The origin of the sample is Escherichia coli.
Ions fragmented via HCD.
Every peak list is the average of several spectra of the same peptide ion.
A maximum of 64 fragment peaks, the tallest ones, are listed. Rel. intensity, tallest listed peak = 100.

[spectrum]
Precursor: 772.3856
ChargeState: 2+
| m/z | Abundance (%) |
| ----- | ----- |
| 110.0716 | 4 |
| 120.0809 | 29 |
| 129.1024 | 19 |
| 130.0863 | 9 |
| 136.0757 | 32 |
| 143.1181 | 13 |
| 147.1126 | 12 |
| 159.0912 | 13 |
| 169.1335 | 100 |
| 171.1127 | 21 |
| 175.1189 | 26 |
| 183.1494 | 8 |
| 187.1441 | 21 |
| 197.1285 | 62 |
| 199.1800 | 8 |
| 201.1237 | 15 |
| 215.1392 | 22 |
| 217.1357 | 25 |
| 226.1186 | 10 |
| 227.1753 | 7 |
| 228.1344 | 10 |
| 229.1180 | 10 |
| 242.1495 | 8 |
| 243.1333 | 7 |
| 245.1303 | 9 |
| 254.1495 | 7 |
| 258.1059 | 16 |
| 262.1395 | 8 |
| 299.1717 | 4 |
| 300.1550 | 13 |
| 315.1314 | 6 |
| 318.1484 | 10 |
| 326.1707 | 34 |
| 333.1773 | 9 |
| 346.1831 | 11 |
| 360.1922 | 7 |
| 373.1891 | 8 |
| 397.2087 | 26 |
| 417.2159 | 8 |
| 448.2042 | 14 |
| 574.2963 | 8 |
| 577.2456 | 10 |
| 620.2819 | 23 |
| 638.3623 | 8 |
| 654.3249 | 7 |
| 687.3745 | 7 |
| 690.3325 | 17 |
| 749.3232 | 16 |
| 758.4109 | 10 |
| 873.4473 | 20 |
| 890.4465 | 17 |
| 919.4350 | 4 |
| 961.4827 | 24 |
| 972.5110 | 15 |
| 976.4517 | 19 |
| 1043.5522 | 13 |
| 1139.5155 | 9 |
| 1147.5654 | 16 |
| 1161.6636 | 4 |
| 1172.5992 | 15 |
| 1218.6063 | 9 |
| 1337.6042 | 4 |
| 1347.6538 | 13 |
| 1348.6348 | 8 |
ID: PVEAWASIIEDADK
Match confidence: confident, 99%
Elemental formula: C69H106N16O24; Calculated monoisotopic mass: 1542.7566 Da; Cleavages seen: 11 of 13; Protein match: Respiratory nitrate reductase 1 alpha chain (narG, P09152); Organism: Escherichia coli
Peak annotations:
129.1024: y(1)-H2O
130.0863: y(1)-NH3
147.1126: y(1)
159.0912: imm(W)
169.1335: a(2)
197.1285: b(2)
199.1800: internal II-CO
201.1237: internal SI
215.1392: internal IE-CO
227.1753: internal II
229.1180: internal VE
243.1333: internal IE
262.1395: y(2)
300.1550: internal VEA
326.1707: b(3)
333.1773: y(3)
397.2087: b(4)
448.2042: y(4)
577.2456: y(5)
654.3249: b(6)
690.3325: y(6)
890.4465: y(8)
961.4827: y(9)
1147.5654: y(10)
1218.6063: y(11)
1347.6538: y(12)
1348.6348: y(12) iso1